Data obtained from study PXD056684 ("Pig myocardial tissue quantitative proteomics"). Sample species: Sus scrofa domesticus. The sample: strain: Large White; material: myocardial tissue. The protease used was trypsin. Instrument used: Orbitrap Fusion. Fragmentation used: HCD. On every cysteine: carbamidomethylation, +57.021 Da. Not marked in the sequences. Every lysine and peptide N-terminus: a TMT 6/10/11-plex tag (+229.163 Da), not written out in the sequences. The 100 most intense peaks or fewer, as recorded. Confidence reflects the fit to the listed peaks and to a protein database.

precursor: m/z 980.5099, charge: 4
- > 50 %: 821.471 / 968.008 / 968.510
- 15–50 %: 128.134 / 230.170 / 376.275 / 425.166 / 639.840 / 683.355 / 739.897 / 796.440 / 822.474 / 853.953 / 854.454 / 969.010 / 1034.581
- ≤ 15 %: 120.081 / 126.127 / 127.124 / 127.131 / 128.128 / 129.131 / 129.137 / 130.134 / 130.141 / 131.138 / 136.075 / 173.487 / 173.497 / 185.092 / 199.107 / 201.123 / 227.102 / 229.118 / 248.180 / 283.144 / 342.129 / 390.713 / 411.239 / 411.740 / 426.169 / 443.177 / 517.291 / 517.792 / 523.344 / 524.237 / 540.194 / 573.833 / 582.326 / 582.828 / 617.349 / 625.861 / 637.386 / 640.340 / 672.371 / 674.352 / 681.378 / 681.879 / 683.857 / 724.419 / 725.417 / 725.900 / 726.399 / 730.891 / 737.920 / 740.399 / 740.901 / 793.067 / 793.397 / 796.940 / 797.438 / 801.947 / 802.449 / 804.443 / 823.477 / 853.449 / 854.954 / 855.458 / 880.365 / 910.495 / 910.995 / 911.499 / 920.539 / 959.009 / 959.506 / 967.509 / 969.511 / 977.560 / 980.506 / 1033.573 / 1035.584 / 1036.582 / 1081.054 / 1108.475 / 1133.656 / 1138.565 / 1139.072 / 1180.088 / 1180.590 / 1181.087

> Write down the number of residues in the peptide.
Length: 30 residues.

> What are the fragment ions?
376.28 [y(1) +K], 523.34 [y(2) +F], 637.39 [y(3) +N], 724.42 [y(4) +S], 821.47 [y(5) +P], 411.24 [y(5)++], 920.54 [y(6) +V], 977.56 [y(7) +G], 1034.58 [y(8) +G], 1133.66 [y(9) +V], 582.33 [b(7)++], 639.84 [b(8)++ +D], 683.36 [b(9)++ +S], 739.90 [b(10)++ +L], 796.44 [b(11)++ +L], 853.95 [b(12)++ +D], 910.50 [b(13)++ +L], 968.01 [b(14)++ +D], 1081.05 [b(16)++ +PE], 1138.57 [b(17)++ +D], 804.44 [y(5)-NH3], 674.35 [b(9)-H2O++], 730.89 [b(10)-H2O++], 959.01 [b(14)-H2O++], 1180.09 [b(18)-H2O++], 980.51 [parent++++], 185.09 [int. PS], 199.11 [int. PE-CO], 201.12 [int. SL], 227.10 [int. PE], 229.12 [int. LD], 342.13 [int. DPE], 443.18 [int. PEDT], 120.08 [imm(F)], 136.08 [imm(Y)], 230.17 [tag ion], 126.13 [tag reporter], 127.12 [tag reporter], 127.13 [tag reporter], 128.13 [tag reporter], 128.13 [tag reporter], 129.13 [tag reporter], 129.14 [tag reporter], 130.13 [tag reporter], 130.14 [tag reporter], 131.14 [tag reporter], 411.74 [y(5)++ isotope], 582.83 [b(7)++ isotope], 640.34 [b(8)++ isotope], 683.86 [b(9)++ isotope], 725.42 [y(4) isotope], 740.40 [b(10)++ isotope], 740.90 [b(10)++ 2nd isotope], 796.94 [b(11)++ isotope], 797.44 [b(11)++ 2nd isotope], 822.47 [y(5) isotope], 823.48 [y(5) 2nd isotope], 854.45 [b(12)++ isotope], 854.95 [b(12)++ 2nd isotope], 855.46 [b(12)++ 3rd isotope], 911.00 [b(13)++ isotope], 911.50 [b(13)++ 2nd isotope], 959.51 [b(14)-H2O++ isotope], 968.51 [b(14)++ isotope], 969.01 [b(14)++ 2nd isotope], 969.51 [b(14)++ 3rd isotope], 1035.58 [y(8) isotope], 1036.58 [y(8) 2nd isotope], 1139.07 [b(17)++ isotope], 1180.59 [b(18)-H2O++ isotope], 1181.09 [b(18)-H2O++ 2nd isotope]

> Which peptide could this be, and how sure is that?
KGEFAGDDSLLDLDPEDTVFYVGGVPSNFK
Est. probability: 99%

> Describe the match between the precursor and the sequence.
The error is -2.0 ppm relative to the theoretical m/z of 980.5119.

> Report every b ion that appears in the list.
b7, b8, b9, b10, b11, b12, b13, b14, b16 and b17.